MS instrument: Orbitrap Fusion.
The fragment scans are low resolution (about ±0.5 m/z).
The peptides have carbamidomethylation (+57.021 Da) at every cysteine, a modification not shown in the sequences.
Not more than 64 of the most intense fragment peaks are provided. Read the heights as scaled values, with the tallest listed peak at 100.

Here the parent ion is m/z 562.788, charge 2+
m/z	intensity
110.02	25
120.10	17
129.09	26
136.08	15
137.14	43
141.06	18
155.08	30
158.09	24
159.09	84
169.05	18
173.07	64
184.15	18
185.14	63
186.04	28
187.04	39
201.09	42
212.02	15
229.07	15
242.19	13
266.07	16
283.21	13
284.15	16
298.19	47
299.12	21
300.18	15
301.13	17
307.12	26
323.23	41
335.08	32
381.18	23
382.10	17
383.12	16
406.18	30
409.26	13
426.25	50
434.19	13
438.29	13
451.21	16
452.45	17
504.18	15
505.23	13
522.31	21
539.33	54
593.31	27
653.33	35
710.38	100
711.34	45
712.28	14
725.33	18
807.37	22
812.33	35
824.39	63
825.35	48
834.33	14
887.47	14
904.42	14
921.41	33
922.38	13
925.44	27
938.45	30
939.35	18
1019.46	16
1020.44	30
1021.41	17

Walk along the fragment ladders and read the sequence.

Taking the precursor at m/z 562.788 with its charge of 2+, we get a neutral mass of 1123.561 Da.

Reading the y ions from the C-terminus, with water plus a proton (19.018) as the start:
y 185.14: +166.12 = an unassigned stretch
y 298.19: +113.05 = L/I
y 426.25: +128.06 = K/Q
y 539.33: +113.08 = L/I
y 653.33: +114.00 = N
y 710.38: +57.05 = G
y 824.39: +114.01 = N
y 938.45: +114.06 = N
Final y -> MH+: 186.12 = a gap that could be W, or A + D, or E + G, or S + V

b ladder as read from the N-terminus, with a proton (1.007) as the base:
b 187.04: +186.03 = a gap that could be W, or A + D, or E + G, or S + V
b 301.13: +114.09 = N

These steps get as far as [gap 186.03]NNGNL(K/Q)L[gap 166.12], leaving the gaps open. Mass does not tell L from I, so L stands for either.

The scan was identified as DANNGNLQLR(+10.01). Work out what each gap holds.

186.03: DA, 186.064 by calculation
166.12: R(+10.01), 166.109 by calculation
The whole peptide comes to 1123.561 Da, against 1123.561 measured.

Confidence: 99%
Peak annotations:
- a2, 159.09
- b2-H2O, 169.05
- y1, 185.14
- b2, 187.04
- b3-NH3, 284.15
- y2, 298.19
- b3, 301.13
- y3-NH3, 409.26
- y3, 426.25
- y4-NH3, 522.31
- y4, 539.33
- y5, 653.33
- y6, 710.38
- y6 M+1, 711.34
- y7-NH3, 807.37
- y7, 824.39
- y8, 938.45
- y8 M+1, 939.35